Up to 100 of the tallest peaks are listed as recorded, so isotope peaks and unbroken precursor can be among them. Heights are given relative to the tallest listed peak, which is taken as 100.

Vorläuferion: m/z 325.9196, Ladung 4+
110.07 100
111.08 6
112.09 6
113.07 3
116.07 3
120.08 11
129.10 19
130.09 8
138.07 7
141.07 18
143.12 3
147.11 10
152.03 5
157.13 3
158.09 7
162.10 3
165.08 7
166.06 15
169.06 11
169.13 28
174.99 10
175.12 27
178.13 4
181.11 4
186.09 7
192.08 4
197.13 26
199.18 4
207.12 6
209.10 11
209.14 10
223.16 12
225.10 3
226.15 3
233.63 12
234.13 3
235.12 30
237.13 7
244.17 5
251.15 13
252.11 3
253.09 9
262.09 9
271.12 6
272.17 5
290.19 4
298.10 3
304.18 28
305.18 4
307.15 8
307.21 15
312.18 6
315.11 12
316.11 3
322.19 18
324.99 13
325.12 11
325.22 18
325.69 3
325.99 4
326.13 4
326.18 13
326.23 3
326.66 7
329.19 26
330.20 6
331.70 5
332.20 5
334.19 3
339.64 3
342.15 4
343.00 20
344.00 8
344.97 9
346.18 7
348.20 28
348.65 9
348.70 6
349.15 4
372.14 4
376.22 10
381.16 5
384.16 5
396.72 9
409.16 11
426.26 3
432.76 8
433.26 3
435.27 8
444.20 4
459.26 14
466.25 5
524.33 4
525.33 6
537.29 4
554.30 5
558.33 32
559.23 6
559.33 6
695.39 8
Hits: {"HIALVAHDHC[Carbamidomethyl]K": "99%"}
Calculated monoisotopic mass: 1299.6506 Da
Error: -1.0 ppm
Cleavages seen: 9 of 10
Order not shown by the fragments: H1-I2
Fragment matches:
m/z 110.07: imm. H
m/z 304.18: b_3-H2O+
m/z 129.10: y_1-H2O+
m/z 322.19: b_3+
m/z 251.15: b_2+
m/z 223.16: a_2+
m/z 147.11: y_1+
m/z 348.65: y_5++
m/z 307.15: y_2+
m/z 130.09: y_1-NH3+
m/z 435.27: b_4+
m/z 559.23: y_4+
m/z 111.08: imm. H 13C
m/z 384.16: y_6++
m/z 444.20: y_3+
m/z 349.15: y_5++ 13C
m/z 305.18: b_3-H2O+ 13C
m/z 339.64: y_5-H2O++

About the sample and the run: Protease used: trypsin. Fragmentation by HCD; spectra measured on Q Exactive HF.